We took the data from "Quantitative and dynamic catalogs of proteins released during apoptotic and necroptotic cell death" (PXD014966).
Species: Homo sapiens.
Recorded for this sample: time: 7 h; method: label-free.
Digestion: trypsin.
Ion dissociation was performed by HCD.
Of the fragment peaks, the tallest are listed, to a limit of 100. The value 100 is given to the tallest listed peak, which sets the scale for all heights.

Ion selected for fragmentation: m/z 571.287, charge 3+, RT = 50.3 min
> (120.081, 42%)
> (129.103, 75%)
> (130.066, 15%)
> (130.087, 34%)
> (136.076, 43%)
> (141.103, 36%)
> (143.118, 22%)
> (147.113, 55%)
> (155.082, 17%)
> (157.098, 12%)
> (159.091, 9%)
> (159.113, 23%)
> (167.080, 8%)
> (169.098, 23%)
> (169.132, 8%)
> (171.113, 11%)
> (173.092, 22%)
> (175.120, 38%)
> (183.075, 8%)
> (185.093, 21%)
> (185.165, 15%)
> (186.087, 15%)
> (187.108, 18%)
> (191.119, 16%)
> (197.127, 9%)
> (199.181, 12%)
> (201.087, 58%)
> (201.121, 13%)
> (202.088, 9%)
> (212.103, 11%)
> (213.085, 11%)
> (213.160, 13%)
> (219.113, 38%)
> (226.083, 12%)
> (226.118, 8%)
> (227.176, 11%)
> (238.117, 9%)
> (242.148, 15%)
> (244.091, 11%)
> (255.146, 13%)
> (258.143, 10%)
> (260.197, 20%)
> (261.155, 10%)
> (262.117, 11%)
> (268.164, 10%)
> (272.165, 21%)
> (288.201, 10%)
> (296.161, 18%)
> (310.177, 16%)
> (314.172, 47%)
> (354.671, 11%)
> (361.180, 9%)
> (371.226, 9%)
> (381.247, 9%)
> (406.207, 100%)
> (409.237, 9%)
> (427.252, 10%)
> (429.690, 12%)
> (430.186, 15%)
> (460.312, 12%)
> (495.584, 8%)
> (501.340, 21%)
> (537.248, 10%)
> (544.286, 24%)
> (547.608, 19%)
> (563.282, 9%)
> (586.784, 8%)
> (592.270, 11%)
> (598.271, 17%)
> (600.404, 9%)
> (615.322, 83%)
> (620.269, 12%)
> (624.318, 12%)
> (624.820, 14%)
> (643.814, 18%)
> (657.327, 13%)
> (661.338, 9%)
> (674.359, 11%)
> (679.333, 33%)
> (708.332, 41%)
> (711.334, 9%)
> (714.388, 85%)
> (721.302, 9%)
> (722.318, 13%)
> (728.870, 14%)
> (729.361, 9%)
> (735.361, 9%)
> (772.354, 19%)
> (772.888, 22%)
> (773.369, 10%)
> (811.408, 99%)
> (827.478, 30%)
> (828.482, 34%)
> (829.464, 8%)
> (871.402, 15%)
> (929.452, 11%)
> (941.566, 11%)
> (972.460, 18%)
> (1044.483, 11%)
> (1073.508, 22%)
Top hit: APSVANVGSH(cam)C(cam)DLSLK, probability 75%; something unlisted, probability 25%
Observed mass: 1710.839 Da
Peak labels: 129.103 is y1-18; 130.087 is y1-17; 141.103 is a2; 147.113 is y1; 169.098 is b2; 238.117 is b3-18; 260.197 is y2; 460.312 is y4; 547.608 is y15^3+; 586.784 is y10^2+; 643.814 is y11^2+; 679.333 is y12^2+; 728.870 is y13^2+; 929.452 is y7; 1073.508 is y9